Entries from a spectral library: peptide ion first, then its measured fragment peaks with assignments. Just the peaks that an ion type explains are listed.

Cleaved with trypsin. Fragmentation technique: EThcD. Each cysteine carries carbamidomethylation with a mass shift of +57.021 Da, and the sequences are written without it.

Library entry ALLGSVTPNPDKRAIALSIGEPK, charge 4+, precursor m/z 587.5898
185.128 20 b2+
298.176 28 internal VTP
298.212 17 b3+
541.559 18 y21++++
541.810 16 y21++++ iso1
614.327 13 z6+
684.048 48 y20+++
719.412 13 c14++
721.743 69 y21+++
722.077 100 y21+++ iso1
727.411 16 z7+
739.926 32 z14++
754.098 19 z22+++
756.462 15 c8+
796.948 22 z15++
811.473 29 c16++
868.015 36 c17++
870.504 17 c9+
895.997 13 z17++
896.499 18 z17++ iso1
911.531 31 z9+
968.071 15 c19++
989.048 35 z19++
996.583 51 c20++
Match confidence: very high, 98%